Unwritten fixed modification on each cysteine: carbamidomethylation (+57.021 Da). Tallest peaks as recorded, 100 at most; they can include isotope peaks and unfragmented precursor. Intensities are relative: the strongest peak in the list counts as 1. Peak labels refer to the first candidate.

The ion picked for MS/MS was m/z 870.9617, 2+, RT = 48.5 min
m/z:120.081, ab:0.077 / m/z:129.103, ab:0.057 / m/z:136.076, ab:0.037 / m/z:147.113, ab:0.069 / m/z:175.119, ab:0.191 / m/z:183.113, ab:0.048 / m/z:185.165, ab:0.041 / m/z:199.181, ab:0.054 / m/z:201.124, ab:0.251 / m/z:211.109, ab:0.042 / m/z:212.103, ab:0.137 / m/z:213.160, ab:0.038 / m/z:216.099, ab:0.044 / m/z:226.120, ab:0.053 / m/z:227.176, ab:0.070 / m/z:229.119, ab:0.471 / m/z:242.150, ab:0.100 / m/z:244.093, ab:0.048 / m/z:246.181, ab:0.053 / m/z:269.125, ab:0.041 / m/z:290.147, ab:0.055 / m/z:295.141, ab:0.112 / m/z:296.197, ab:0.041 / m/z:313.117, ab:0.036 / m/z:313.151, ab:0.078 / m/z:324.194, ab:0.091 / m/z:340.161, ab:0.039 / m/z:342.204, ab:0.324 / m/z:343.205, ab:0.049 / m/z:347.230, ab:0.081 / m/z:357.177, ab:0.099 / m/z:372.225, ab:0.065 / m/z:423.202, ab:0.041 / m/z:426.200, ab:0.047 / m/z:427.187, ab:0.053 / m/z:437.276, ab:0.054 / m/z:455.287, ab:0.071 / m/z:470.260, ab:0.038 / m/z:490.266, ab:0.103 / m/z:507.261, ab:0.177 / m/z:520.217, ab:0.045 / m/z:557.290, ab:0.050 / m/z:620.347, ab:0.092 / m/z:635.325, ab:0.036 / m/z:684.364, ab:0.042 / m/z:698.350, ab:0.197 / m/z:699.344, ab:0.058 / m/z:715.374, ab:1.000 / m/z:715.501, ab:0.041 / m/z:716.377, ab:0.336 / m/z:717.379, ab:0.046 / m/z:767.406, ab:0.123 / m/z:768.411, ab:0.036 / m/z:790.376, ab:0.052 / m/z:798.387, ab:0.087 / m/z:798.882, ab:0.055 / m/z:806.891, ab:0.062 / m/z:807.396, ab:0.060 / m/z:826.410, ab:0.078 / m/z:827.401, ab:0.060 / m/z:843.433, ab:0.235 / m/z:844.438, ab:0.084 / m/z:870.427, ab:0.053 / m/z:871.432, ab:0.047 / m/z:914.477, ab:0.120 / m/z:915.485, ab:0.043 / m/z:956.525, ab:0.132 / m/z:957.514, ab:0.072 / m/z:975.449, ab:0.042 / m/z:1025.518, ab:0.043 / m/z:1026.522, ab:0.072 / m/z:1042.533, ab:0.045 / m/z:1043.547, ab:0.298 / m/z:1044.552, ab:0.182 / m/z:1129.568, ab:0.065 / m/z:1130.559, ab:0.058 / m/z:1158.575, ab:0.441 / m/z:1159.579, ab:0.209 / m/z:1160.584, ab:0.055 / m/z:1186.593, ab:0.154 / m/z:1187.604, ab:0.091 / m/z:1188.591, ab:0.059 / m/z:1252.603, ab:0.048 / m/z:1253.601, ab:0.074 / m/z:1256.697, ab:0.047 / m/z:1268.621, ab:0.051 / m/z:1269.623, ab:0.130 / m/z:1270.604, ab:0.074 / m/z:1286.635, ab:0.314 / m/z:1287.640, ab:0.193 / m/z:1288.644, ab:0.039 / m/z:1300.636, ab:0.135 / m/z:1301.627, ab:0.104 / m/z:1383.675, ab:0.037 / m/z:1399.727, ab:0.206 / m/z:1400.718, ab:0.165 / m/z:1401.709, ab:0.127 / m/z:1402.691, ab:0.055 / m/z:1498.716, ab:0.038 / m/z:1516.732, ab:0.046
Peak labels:
175.119	y1
290.147	y2
490.266	y4
715.374	y6
843.433	y7
956.525	y8
1043.547	y9
1158.575	y10
1286.635	y11
1399.727	y12
229.119	b2
342.204	b3
455.287	b4
698.350	y6-NH3
826.410	y7-NH3
1026.522	y9-NH3
1268.621	y11-H2O
211.109	b2-H2O
324.194	b3-H2O
437.276	b4-H2O
201.124	a2
185.165	int(VI-CO)
199.181	int(IL-CO)
213.160	int(VI)
216.099	int(QS)
226.120	int(QP)
227.176	int(IL)
242.150	int(LQ)
244.093	int(QD)
295.141	int(PQS-H2O)
313.151	int(PQS)
357.177	int(LQD)
470.260	int(ILQD)
343.205	b3 iso1
716.377	y6 iso1
717.379	y6 iso2
844.438	y7 iso1
1044.552	y9 iso1
1159.579	y10 iso1
1160.584	y10 iso2
1287.640	y11 iso1
1288.644	y11 iso2
Rank 1: EVILQDSLQPQSLDR 99%
Calculated mass: 1739.9054 Da | Precursor error: +2.0 ppm | Share of listed intensity explained: 63% | Backbone bonds with an ion: 11 of 14 | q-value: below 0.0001 | Measured neutral mass: 1739.909 Da | Order not shown by the fragments: E1-V2, P10-Q11, S12-L13

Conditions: Protease used: trypsin. Fragmented using HCD.